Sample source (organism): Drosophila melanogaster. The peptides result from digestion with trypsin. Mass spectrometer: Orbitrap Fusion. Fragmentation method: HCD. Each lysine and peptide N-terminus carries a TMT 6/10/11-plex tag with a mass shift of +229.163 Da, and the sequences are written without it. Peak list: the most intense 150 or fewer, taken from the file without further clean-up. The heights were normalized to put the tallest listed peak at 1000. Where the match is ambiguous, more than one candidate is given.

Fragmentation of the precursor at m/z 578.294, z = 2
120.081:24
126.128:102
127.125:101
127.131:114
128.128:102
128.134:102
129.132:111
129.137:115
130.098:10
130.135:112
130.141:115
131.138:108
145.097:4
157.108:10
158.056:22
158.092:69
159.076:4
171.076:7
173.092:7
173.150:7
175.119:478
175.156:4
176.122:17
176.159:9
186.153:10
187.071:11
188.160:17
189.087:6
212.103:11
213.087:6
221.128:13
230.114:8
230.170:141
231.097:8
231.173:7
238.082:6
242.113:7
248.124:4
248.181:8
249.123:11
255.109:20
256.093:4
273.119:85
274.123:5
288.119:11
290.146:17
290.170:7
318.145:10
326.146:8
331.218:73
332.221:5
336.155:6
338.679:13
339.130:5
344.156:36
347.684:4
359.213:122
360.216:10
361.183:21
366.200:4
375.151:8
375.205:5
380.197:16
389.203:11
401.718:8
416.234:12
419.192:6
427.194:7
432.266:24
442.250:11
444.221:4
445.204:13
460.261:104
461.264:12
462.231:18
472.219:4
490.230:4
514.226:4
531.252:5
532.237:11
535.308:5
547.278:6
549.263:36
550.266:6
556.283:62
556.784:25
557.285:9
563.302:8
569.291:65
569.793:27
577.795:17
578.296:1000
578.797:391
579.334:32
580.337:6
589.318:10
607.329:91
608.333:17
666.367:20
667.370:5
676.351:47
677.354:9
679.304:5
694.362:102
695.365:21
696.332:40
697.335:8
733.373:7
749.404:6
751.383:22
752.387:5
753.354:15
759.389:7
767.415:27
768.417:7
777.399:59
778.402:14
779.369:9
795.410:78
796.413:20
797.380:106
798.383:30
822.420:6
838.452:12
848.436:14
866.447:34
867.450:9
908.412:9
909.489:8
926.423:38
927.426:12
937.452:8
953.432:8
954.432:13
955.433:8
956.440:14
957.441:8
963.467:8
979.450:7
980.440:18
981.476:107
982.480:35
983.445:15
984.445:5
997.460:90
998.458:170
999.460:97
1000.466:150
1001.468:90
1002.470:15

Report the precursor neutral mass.
From (m/z − 1.00728) × 2 we get 1154.573 Da.

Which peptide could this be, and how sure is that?
ETFSTADR
Confidence: high

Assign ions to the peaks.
{"175.12": "y1", "290.15": "y2", "361.18": "y3", "462.23": "y4", "549.26": "y5", "696.33": "y6", "797.38": "y7", "359.21": "b1", "460.26": "b2", "607.33": "b3", "694.36": "b4", "795.41": "b5", "866.45": "b6", "981.48": "b7", "157.11": "y1-18", "158.09": "y1-17", "273.12": "y2-17", "344.16": "y3-17", "444.22": "y4-18", "445.20": "y4-17", "531.25": "y5-18", "532.24": "y5-17", "679.30": "y6-17", "779.37": "y7-18", "442.25": "b2-18", "589.32": "b3-18", "676.35": "b4-18", "777.40": "b5-18", "848.44": "b6-18", "963.47": "b7-18", "331.22": "a1", "432.27": "a2", "666.37": "a4", "767.42": "a5", "838.45": "a6", "569.29": "p-18(2+)", "578.30": "p(2+)", "145.10": "int(TA-28)", "159.08": "int(AD-28)", "171.08": "int(ST-18)", "173.09": "int(TA)", "187.07": "int(AD)", "189.09": "int(ST)", "221.13": "int(TF-28)", "249.12": "int(TF)", "288.12": "int(TAD)", "318.15": "int(TFS-18)", "336.16": "int(TFS)", "375.15": "int(STAD)", "120.08": "immonium F", "230.17": "cleaved tag", "126.13": "tag reporter", "127.13": "tag reporter", "127.13": "tag reporter", "128.13": "tag reporter", "128.13": "tag reporter", "129.13": "tag reporter", "129.14": "tag reporter", "130.14": "tag reporter", "130.14": "tag reporter", "131.14": "tag reporter", "176.12": "y1+i", "231.17": "cleaved tag+i", "274.12": "y2-17+i", "332.22": "a1+i", "360.22": "b1+i", "461.26": "b2+i", "550.27": "y5+i", "569.79": "p-18(2+)+i", "578.80": "p(2+)+i", "608.33": "b3+i", "667.37": "a4+i", "677.35": "b4-18+i", "695.37": "b4+i", "697.34": "y6+i", "768.42": "a5+i", "778.40": "b5-18+i", "796.41": "b5+i", "798.38": "y7+i", "867.45": "b6+i", "982.48": "b7+i"}

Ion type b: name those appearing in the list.
b1, b2, b3, b4, b5, b6 and b7.

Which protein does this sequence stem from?
glutamyl aminopeptidase (CG8775, Q86P55), residues 719 to 726; it is shared, with other genes numbering 4.

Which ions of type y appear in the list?
y1, y2, y3, y4, y5, y6 and y7.